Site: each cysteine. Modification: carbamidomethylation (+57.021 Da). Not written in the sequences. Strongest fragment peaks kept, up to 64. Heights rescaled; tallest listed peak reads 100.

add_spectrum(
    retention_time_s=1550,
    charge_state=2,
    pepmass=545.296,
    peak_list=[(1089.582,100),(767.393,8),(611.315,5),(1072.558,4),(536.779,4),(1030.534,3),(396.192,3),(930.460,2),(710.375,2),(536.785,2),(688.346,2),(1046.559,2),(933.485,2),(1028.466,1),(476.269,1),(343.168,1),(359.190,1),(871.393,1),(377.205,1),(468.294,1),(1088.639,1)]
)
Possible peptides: {"RGELTMLGGR": "more likely than not"}
Assigned peaks: y9 = 933.49; b3 = 343.17; b6 = 688.35; parent-NH3 2+ = 536.79; parent = 1089.58

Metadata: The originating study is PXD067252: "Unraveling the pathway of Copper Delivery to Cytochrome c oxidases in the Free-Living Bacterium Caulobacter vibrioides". The sample under study is from Caulobacter vibrioides NA1000. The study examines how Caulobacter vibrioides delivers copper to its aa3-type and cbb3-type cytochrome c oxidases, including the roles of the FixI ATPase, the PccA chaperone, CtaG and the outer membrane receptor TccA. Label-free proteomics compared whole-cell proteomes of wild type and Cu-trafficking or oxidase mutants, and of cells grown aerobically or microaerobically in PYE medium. Sample conditions: strain: NA1000; material: whole cells. Protease for the digest: trypsin. Spectra were acquired on timsTOF Pro.